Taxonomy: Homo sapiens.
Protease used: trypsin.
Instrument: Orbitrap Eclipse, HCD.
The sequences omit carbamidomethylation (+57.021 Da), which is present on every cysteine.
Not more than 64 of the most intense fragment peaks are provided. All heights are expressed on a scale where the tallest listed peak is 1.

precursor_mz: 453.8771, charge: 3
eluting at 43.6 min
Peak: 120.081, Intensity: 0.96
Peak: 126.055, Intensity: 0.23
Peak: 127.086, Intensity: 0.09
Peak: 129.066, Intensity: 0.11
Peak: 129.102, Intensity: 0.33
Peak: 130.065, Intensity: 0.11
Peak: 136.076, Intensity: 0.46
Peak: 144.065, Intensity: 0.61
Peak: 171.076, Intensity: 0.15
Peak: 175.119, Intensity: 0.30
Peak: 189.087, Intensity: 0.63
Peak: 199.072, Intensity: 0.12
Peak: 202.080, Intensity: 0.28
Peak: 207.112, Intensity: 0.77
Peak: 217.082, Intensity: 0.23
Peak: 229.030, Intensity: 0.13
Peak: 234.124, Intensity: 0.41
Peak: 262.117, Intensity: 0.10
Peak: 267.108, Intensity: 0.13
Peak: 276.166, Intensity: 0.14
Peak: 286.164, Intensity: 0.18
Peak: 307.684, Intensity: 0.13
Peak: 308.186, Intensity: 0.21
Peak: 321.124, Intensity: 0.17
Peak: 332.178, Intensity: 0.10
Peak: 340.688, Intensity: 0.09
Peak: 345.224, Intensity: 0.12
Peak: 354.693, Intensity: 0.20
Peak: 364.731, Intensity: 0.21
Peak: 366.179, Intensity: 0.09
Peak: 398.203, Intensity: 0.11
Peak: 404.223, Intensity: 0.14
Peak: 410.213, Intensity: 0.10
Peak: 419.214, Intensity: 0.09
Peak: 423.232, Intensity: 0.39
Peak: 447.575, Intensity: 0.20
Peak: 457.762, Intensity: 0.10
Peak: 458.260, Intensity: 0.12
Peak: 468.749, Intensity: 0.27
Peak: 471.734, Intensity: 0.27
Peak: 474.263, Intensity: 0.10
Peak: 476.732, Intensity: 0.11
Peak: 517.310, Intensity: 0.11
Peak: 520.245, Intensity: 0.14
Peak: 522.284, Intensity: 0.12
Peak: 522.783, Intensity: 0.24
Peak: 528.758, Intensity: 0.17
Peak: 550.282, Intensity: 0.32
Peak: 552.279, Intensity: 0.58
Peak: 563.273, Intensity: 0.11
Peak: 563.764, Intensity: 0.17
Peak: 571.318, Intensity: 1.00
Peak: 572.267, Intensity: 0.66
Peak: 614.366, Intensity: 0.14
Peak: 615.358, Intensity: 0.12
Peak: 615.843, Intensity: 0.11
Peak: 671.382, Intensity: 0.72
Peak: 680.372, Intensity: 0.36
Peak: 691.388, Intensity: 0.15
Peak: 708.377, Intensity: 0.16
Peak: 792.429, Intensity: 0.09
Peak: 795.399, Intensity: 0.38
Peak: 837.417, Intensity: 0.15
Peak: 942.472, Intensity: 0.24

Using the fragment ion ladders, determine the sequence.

Precursor record: m/z 453.8771 | charge 3+ | neutral mass 1358.609 Da.

Here is the y series, read from the C-terminus and starting from water plus a proton (19.018):
y1 175.119: +156.101 = R
y2 276.166: +101.047 = T
y3 423.232: +147.066 = F
y4 552.279: +129.047 = E
y5 680.372: +128.093 = K
y6 795.399: +115.027 = D
y7 942.472: +147.073 = F
Taking the last y ion from MH+ leaves 417.14 = an open gap

Partial sequence: <gap 417.14>FDKEFTR.

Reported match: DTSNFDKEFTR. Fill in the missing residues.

- DTSN: calculated 417.150, observed 417.14
Whole peptide: calculated 1358.610 Da, measured 1358.609.

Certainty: firm, 99%
Peak assignments: y1 at 175.119; y2 at 276.166; y3 at 423.232; y4 at 552.279; y5 at 680.372; y5 2+ at 340.688; y6 at 795.399; y6 2+ at 398.203; y7 at 942.472; y7 2+ at 471.734; y8 2+ at 528.758; b2 at 217.082; y5-NH3 2+ at 332.178; y8-NH3 2+ at 520.245; y9-H2O 2+ at 563.273; y9-NH3 2+ at 563.764; b2-H2O at 199.072; a2 at 189.087; immonium F at 120.081